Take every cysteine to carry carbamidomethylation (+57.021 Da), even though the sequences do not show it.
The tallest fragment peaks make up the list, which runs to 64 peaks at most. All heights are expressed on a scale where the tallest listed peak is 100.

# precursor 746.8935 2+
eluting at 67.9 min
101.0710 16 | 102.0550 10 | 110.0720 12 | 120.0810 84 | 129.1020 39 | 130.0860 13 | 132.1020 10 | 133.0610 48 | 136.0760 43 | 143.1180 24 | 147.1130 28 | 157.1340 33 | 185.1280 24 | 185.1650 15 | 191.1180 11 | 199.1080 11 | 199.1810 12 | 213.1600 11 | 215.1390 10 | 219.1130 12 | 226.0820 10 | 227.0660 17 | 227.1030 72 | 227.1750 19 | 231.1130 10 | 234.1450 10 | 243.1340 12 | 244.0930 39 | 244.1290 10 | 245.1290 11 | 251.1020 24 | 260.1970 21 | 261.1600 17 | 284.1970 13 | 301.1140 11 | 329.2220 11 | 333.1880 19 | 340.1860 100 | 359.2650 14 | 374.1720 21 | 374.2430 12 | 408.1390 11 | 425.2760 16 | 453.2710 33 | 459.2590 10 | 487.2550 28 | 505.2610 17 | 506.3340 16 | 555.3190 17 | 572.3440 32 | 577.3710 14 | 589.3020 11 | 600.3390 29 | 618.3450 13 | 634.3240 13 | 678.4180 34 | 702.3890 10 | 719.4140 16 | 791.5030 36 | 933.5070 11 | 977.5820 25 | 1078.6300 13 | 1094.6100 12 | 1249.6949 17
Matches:
1. [Formyl]-SQGNTWLTAFVLK (prob. 45%)
2. S[Formyl]QGNTWLTAFVLK (prob. 45%)
Too few site-determining ions to place the modification firmly.
Identified fragments (first sequence): y1 147.11, y2 260.20, y3 359.27, y4 506.33, y5 577.37, y6 678.42, y7 791.50, y8 977.58, y9 1078.63, y11 1249.69, b2 244.09, b3 301.11, y1-H2O 129.10, y1-NH3 130.09, b2-H2O 226.08, b2-NH3 227.07, imm(Q) 101.07, imm(F) 120.08

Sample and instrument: Enzyme: trypsin. Data acquired on Q Exactive HF-X.